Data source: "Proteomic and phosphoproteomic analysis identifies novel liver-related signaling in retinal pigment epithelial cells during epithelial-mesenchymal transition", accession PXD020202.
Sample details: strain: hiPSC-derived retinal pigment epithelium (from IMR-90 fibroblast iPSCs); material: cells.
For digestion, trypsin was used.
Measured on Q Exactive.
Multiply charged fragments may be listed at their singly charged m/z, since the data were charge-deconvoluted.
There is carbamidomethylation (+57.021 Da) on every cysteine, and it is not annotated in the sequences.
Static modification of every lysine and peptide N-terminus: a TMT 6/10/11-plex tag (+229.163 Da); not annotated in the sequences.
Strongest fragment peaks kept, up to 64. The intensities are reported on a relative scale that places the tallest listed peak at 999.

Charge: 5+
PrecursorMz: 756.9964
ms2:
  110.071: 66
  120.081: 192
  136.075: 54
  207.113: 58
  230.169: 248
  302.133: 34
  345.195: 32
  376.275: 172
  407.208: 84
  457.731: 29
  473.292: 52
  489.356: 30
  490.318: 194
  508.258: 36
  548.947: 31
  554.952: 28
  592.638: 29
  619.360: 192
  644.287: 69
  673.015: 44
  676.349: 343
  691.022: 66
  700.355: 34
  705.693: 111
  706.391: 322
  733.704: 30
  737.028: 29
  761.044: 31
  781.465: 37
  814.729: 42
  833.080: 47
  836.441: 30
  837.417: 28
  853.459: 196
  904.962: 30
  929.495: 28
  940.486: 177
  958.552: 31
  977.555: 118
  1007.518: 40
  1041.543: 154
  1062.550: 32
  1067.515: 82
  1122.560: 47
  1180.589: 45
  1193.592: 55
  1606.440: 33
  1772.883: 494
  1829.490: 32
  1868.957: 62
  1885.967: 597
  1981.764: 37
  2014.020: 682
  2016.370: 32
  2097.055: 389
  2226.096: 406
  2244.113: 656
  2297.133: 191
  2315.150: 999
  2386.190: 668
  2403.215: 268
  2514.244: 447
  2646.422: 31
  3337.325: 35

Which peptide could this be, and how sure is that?
DYPAHTEEDKQIQTEAAQLLTSFSEKN
Probability: 99%
Competing matches: nothing close

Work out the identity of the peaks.
* 110.07 = imm. H
* 120.08 = imm. F
* 136.08 = imm. Y
* 230.17 = tag ion
* 302.13 = TEA internal
* 345.20 = b1
* 407.21 = b5++
* 457.73 = b6++
* 473.29 = y2-NH3
* 490.32 = y2
* 508.26 = b2
* 548.95 = b10+++
* 619.36 = y3
* 644.29 = b9++
* 676.35 = b4
* 705.69 = b14+++
* 706.39 = y4
* 836.44 = y5-NH3
* 853.46 = y5
* 940.49 = y6
* 1007.52 = b13++
* 1041.54 = y7
* 1122.56 = b15++
* 1193.59 = b17++
* 1772.88 = b11
* 1868.96 = b12-NH3
* 1885.97 = b12
* 2014.02 = b13
* 2097.06 = b14-H2O
* 2226.10 = b15-H2O
* 2244.11 = b15
* 2297.13 = b16-H2O
* 2315.15 = b16
* 2386.19 = b17
* 2514.24 = b18

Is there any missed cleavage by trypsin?
Yes, 2; the enzyme did not cut after K10 and K26.

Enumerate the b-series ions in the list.
b1, b2, b4, b5, b6, b9, b10, b11, b12, b13, b14, b15, b16, b17 and b18.